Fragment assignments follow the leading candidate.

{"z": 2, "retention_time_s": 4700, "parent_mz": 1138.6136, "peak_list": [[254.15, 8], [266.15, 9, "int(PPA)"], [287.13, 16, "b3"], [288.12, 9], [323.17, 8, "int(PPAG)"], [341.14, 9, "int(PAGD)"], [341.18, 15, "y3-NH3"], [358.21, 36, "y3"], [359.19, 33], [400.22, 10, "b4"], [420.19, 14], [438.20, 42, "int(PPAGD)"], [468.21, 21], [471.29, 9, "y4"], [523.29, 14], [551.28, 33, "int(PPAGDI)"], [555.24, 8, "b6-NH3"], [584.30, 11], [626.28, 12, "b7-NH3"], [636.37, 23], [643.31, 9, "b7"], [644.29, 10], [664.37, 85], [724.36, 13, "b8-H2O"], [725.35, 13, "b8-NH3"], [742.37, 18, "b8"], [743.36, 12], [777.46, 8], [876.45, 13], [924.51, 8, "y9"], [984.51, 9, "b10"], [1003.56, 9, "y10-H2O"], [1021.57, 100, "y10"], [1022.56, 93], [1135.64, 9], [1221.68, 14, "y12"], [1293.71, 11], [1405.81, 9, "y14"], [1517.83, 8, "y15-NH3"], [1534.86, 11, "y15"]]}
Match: SAQLGDAVQ(deam)LASLPPAGDILPNK
Match confidence: 98%
Alternatives: none
Monoisotopic mass: 2275.2060 Da
Intensity explained: 53%
From protein: Chymotrypsin-like elastase family member 3A (CELA3A, P09093)
Position in protein: 132-154
Precursor neutral mass: 2275.213 Da

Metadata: The sample derives from Homo sapiens. Experimental condition: clinical group: histologically normal; time: adult; material: pancreas; extract: basic reversed-phase peptide fractionation; method: basic reversed-phase fractionation, LTQ Orbitrap Elite; fraction: 15. The digesting enzyme was trypsin. Fragmentation method: HCD.